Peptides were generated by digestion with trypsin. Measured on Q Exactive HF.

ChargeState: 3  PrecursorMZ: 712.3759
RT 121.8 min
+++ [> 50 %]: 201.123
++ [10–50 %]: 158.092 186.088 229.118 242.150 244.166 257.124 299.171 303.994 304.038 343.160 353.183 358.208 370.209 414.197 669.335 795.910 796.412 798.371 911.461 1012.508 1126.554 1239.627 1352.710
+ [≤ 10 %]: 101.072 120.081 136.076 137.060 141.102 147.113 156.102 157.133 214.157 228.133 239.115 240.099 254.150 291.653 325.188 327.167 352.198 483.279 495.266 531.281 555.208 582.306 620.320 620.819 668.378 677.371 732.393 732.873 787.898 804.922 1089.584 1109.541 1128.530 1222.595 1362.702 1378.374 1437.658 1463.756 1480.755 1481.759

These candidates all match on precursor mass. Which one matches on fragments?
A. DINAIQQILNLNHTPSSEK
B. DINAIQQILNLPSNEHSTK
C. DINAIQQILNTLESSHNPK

Answer C: DINAIQQILNTLESSHNPK. Matching the b and y ions to the spectrum gives 11 for A, 11 for B and 19 for C.

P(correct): 99%
What each peak is:
147.11 → y1 +K
244.17 → y2 +P
358.21 → y3 +N
495.27 → y4 +H
582.31 → y5 +S
291.65 → y5^2
669.34 → y6 +S
798.37 → y7 +E
911.46 → y8 +L
1012.51 → y9 +T
1126.55 → y10 +N
1239.63 → y11 +L
620.32 → y11^2
1352.71 → y12 +I
1480.76 → y13 +Q
804.92 → y14^2 +Q
229.12 → b2 +DI
343.16 → b3 +N
414.20 → b4 +A
1109.54 → y10-NH3
1222.60 → y11-NH3
1463.76 → y13-NH3
795.91 → y14-H2O^2
796.41 → y14-NH3^2
201.12 → a2
158.09 → NA-CO internal
186.09 → NA internal
214.16 → IQ-CO internal
228.13 → IN internal
242.15 → IQ internal
257.12 → QQ internal
299.17 → INA internal
370.21 → IQQ internal
101.07 → immonium Q
620.82 → y11^2 iso1
1481.76 → y13 iso1